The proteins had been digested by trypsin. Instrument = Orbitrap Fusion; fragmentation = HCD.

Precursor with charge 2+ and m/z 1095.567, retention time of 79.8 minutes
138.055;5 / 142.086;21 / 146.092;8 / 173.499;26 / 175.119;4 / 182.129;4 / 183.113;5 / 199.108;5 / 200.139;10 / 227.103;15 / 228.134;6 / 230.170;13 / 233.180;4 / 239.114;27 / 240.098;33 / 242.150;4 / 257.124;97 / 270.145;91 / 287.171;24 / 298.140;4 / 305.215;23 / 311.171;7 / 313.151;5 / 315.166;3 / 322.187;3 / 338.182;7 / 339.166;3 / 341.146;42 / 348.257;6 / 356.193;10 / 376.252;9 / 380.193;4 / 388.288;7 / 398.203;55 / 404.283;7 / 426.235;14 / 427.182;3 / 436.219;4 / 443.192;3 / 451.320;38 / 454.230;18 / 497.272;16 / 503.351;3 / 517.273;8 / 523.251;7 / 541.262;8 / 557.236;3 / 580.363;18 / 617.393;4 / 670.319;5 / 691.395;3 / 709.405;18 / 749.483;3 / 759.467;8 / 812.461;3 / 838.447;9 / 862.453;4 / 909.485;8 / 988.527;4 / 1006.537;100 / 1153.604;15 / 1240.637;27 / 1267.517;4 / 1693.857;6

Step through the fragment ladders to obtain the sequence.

The precursor sits at m/z 1095.567 with charge 2+, so the neutral mass is 2189.119 Da.

y series (read from the C-terminus; start 19.018, water plus a proton):
y1 451.320: +432.302 = K(+304.21)
y2 580.363: +129.043 = E
y3 709.405: +129.042 = E
y4 838.447: +129.042 = E
y5 909.485: +71.038 = A
y6 1006.537: +97.052 = P
y7 1153.604: +147.067 = F
y8 1240.637: +87.033 = S
y ion 1693.857: +453.220 = a stretch that the mass alone does not identify
Gap between the last y ion and the whole peptide (MH+): 496.27 = a stretch that the mass alone does not identify

b series, N-terminal end first, starting from the mass of a proton (1.007):
b1 142.086: +141.079 = V with the terminal +42.01
b2 270.145: +128.059 = Q
b3 398.203: +128.058 = Q
b4 497.272: +99.069 = V

Reading, N- to C-terminus: [Acetyl]-VQQV{453.220}SFPAEEEK[TMTpro] (unresolved stretches are given as masses).

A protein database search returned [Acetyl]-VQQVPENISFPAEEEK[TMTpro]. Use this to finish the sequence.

PENI accounts for the 453.220 gap (calc. 453.222).
Calculated mass 2189.118 Da; observed 2189.119 Da.

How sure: 0.99
Explained peaks: b1 (142.086), int PE-CO (199.108), int QV-CO (200.139), int PE (227.103), int QV (228.134), a2 (242.150), int QQ (257.124), b2 (270.145), int PAE (298.140), whole tag (305.215), int NIS (315.166), int PEN (341.146), int QQV (356.193), b3-H2O (380.193), b3 (398.203), int PAEE (427.182), y1 (451.320), int QVPE (454.230), b4 (497.272), int PENIS (541.262), y2 (580.363), y3-H2O (691.395), y3 (709.405), y4 (838.447), y5 (909.485), y6-H2O (988.527), y6 (1006.537), y7 (1153.604), y8 (1240.637), y12 (1693.857)